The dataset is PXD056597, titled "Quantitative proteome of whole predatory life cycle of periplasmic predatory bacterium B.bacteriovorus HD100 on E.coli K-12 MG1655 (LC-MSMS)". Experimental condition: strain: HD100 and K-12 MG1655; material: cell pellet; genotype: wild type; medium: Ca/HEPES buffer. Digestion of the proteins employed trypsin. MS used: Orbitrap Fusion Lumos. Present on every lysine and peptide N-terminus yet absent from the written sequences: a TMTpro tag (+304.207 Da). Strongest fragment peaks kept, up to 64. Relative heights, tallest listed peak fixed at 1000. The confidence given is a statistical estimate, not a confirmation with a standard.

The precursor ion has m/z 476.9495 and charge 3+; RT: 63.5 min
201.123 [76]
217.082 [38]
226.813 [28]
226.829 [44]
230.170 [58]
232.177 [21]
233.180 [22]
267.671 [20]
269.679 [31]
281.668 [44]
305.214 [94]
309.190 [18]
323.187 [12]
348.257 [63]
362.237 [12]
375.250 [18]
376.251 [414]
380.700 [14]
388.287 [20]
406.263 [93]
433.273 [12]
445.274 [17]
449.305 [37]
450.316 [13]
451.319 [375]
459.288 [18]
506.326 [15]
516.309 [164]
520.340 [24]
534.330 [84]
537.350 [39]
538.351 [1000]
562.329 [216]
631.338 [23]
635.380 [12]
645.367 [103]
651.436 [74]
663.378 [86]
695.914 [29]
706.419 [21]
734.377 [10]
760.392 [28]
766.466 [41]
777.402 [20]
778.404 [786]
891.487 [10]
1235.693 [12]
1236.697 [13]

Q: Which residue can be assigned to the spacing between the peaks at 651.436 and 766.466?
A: For a gap of 115.030, the match is aspartate (D), with residue mass 115.027.

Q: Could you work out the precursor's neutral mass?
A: 1427.827 Da, i.e. (m/z − 1.00728) × 3.

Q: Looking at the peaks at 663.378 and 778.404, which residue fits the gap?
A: Observed 115.026, residue mass 115.027, matched to aspartate (D).

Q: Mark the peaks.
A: 451.32 = y1 +K, 538.35 = y2 +S, 269.68 = y2²⁺, 651.44 = y3 +I, 766.47 = y4 +D, 376.25 = b1 +A, 562.33 = b2 +W, 663.38 = b3 +T, 778.40 = b4 +D, 891.49 = b5 +I, 520.34 = y2-H2O, 645.37 = b3-H2O, 760.39 = b4-H2O, 348.26 = a1, 534.33 = a2, 635.38 = a3, 201.12 = int(IS), 217.08 = int(TD), 305.21 = tag ion

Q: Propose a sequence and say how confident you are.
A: AWTDISK (near certain, 99%)

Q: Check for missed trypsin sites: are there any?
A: No missed cleavages.